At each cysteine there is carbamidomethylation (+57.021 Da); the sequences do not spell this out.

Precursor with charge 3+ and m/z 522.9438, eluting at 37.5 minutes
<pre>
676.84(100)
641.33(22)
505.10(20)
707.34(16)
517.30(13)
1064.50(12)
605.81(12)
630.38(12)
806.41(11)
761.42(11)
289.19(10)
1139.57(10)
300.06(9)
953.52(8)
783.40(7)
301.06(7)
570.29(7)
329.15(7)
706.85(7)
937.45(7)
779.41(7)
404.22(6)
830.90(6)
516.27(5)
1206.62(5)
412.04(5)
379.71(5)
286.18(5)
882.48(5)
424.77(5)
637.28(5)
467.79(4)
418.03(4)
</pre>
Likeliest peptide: TLAAADAAVMLIDAAK with a sodium ion in place of a proton (+21.982 Da); the site is not settled
Certainty: 90%
Protein: Peptide chain release factor 3 (prfC, Q1CZP6)
Position in protein: 101-116
Taxon: Myxococcus xanthus
Labelled peaks:
286.18 b(3)
289.19 y(3)
404.22 y(4)
517.30 y(5)
570.29 y(11)^2
605.81 y(12)^2
630.38 y(6)
641.33 y(13)^2
676.84 y(14)^2
707.34 b(8)
761.42 y(7)
806.41 b(9)
937.45 b(10)
1139.57 y(11)

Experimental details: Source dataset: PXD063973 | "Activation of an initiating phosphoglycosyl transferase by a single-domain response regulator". Sample source (organism): Myxococcus xanthus DK 1622. Experimental condition: strain: DK1622 background; material: cells. The enzyme used for digestion was trypsin. Setup: Orbitrap Exploris 480, HCD.